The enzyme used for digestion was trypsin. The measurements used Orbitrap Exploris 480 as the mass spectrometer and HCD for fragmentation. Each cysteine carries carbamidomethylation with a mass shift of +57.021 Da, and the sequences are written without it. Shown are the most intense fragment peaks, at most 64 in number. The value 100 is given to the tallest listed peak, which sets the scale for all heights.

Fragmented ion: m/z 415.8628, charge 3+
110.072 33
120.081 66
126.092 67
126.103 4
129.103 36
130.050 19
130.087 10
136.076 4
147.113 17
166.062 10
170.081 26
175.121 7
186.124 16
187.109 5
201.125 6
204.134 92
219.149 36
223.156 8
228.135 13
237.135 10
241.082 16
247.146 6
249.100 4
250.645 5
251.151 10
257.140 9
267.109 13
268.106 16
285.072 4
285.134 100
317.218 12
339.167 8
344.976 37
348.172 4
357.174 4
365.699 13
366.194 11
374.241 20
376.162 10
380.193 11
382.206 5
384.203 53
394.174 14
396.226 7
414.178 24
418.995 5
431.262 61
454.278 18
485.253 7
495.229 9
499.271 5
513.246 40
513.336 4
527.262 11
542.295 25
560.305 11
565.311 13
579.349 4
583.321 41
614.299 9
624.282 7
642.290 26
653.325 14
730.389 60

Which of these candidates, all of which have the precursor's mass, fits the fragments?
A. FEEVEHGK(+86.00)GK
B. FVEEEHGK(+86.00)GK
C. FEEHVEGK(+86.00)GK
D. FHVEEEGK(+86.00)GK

(D)
Series b and y, matched ions: 2 for A, 3 for B, 3 for C and 6 for D.

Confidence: secure
Fragment annotation:
  147.11 y1 +K
  204.13 y2 +G
  285.13 b2 +FH
  384.20 b3 +V
  513.25 b4 +E
  642.29 b5 +E
  129.10 y1-H2O
  130.09 y1-NH3
  186.12 y2-H2O
  187.11 y2-NH3
  366.19 b3-H2O
  624.28 b5-H2O
  257.14 a2
  485.25 a4
  110.07 imm. H
  120.08 imm. F
Likely interfering peptide: VFEHIGK, charge 2, m/z 415.23; its peaks: b2 247.15, y3 317.22, y4 454.28, y5 583.32, y6 730.39